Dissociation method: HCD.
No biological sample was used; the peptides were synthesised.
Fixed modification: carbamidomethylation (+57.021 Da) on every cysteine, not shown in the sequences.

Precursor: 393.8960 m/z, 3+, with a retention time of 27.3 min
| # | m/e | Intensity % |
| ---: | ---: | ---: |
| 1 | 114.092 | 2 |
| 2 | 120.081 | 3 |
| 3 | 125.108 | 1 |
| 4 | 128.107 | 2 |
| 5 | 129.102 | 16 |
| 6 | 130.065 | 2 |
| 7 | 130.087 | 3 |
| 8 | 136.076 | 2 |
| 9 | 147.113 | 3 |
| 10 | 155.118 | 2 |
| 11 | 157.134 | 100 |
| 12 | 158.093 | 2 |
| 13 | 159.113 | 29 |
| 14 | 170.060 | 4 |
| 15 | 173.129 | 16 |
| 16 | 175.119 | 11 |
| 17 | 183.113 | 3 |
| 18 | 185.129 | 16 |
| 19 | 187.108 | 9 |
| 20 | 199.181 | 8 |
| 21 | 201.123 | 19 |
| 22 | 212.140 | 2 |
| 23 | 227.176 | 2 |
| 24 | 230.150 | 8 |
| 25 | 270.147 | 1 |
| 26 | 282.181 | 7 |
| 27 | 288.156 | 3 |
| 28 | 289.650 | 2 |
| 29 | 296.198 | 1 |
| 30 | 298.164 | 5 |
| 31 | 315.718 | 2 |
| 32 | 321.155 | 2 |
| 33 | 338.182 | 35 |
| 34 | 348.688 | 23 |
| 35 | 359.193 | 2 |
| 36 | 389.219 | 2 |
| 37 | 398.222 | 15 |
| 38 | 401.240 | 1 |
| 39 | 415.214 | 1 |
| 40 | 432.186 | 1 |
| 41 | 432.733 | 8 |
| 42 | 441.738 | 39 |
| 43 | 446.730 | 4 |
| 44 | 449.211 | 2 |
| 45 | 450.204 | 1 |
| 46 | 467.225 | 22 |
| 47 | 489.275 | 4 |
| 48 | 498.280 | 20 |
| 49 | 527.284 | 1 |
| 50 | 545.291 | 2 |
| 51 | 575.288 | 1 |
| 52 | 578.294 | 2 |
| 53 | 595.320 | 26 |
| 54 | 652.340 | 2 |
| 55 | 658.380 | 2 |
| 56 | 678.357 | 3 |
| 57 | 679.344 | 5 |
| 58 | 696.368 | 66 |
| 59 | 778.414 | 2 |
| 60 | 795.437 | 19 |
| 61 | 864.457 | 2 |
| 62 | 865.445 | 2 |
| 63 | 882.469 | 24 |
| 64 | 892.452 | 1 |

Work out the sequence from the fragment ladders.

With a charge of 3+, the precursor at m/z 393.8960 amounts to 1178.666 Da as a neutral molecule.

y series | from C-terminus | start H2O + H+ (19.018):
y1 175.119: +156.101 = R
y2 338.182: +163.063 = Y
y3 467.225: +129.043 = E
y4 595.320: +128.095 = K
y5 696.368: +101.048 = T
y6 795.437: +99.069 = V
y7 882.469: +87.032 = S
MH+ minus the last y ion: 297.20 = residues not identified by this step

So far the sequence reads (297.20 Da)SVTKEYR, with masses in place of the unread parts.

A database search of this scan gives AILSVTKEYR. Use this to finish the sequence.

297.20 Da is AIL, whose residues add up to 297.205.
Calculated mass 1178.666 Da; observed 1178.666 Da.

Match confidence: confident, 99%
Marked peaks:
m/z 175.12: y1
m/z 338.18: y2
m/z 467.23: y3
m/z 595.32: y4
m/z 298.16: y4++
m/z 696.37: y5
m/z 348.69: y5++
m/z 795.44: y6
m/z 398.22: y6++
m/z 882.47: y7
m/z 441.74: y7++
m/z 498.28: y8++
m/z 185.13: b2
m/z 158.09: y1-NH3
m/z 321.16: y2-NH3
m/z 449.21: y3-H2O
m/z 450.20: y3-NH3
m/z 578.29: y4-NH3
m/z 289.65: y4-NH3++
m/z 678.36: y5-H2O
m/z 679.34: y5-NH3
m/z 778.41: y6-NH3
m/z 389.22: y6-H2O++
m/z 864.46: y7-H2O
m/z 865.45: y7-NH3
m/z 432.73: y7-H2O++
m/z 489.28: y8-H2O++
m/z 157.13: a2
m/z 159.11: int SV-CO
m/z 173.13: int LS-CO
m/z 183.11: int LS-H2O
m/z 187.11: int SV
m/z 199.18: int IL-CO
m/z 201.12: int LS
m/z 212.14: int TK-H2O
m/z 227.18: int IL
m/z 230.15: int TK
m/z 270.15: int SVT-H2O
m/z 288.16: int SVT
m/z 359.19: int TKE
m/z 401.24: int LSVT
m/z 136.08: immonium Y